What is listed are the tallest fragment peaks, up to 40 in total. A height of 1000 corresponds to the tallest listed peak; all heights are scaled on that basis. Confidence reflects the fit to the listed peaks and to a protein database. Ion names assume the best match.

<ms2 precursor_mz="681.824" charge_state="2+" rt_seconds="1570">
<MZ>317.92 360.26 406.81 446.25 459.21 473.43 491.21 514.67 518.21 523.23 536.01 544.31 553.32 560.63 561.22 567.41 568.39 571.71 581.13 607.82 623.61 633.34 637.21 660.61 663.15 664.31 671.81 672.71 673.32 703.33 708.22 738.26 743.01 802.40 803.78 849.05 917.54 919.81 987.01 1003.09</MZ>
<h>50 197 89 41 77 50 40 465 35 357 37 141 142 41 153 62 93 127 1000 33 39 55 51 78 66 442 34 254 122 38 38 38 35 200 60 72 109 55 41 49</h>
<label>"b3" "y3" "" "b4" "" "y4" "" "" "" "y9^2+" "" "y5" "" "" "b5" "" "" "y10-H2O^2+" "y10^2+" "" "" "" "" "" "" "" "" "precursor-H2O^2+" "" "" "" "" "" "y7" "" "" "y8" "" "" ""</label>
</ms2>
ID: SDDQDEEAIGKR, high
Molecular formula: C53H87N17O25
Monoisotopic mass: 1361.6059 Da
Explained intensity: 52%
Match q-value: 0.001
Source protein: Adenylate kinase (adk, A0A975BKU8)
Precursor neutral mass: 1361.633 Da
Order not shown by the fragments: S1-D2, G10-R12

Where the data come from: The sample derives from Desulfonema magnum str. Montpellier. Conditions of this sample: material: cells; medium: malate; extract: whole-cell lysate, in-solution tryptic digest (shotgun). Digested with trypsin. Acquisition instrument: Bruker Daltonics amaZon series. Fragment tolerance: 0.5 m/z.